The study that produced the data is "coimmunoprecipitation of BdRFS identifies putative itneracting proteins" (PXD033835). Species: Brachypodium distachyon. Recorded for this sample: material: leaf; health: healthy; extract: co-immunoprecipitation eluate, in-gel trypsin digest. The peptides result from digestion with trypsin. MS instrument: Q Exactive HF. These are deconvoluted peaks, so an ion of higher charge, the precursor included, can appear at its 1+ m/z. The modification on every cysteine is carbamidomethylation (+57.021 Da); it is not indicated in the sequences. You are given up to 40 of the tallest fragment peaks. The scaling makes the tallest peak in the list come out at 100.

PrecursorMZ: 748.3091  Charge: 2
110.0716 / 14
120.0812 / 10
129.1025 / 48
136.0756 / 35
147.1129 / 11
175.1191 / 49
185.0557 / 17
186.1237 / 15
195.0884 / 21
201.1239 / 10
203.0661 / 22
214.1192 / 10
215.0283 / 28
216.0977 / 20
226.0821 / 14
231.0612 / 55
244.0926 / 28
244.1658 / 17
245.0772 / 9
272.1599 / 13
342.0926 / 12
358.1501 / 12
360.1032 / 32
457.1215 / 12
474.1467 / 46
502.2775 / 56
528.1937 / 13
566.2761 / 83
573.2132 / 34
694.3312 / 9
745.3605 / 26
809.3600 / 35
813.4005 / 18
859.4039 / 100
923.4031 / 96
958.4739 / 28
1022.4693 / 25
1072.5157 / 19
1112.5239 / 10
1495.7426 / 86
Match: DDENVNS[Formyl]QPFM[Oxidation]R
Probability: 85%
Other contenders: DDENVNS[Formyl]QP[Oxidation]FMR [5%]
The doubt is over which residue is modified.
PTMs: formylation on S7 and oxidation on M11
Elemental formula: C60H90N18O25S
Matched intensity: 71%
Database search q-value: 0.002
Observed mass: 1494.604 Da
Order not shown by the fragments: P9-M11
Fragment annotation (top candidate):
- Imm-F, 120.0812
- y(1), 175.1191
- internal NV-28, 186.1237
- a(2), 203.0661
- internal NV, 214.1192
- internal EN-28, 216.0977
- internal EN-18, 226.0821
- b(2), 231.0612
- internal EN, 244.0926
- internal DE, 245.0772
- b(3)-18, 342.0926
- b(3), 360.1032
- b(4)-17, 457.1215
- b(4), 474.1467
- y(4)-64, 502.2775
- y(4), 566.2761
- b(5), 573.2132
- y(5), 694.3312
- y(6)-64, 745.3605
- y(6), 809.3600
- y(7)-64, 859.4039
- y(7), 923.4031
- y(8)-64, 958.4739
- y(8), 1022.4693
- y(9)-64, 1072.5157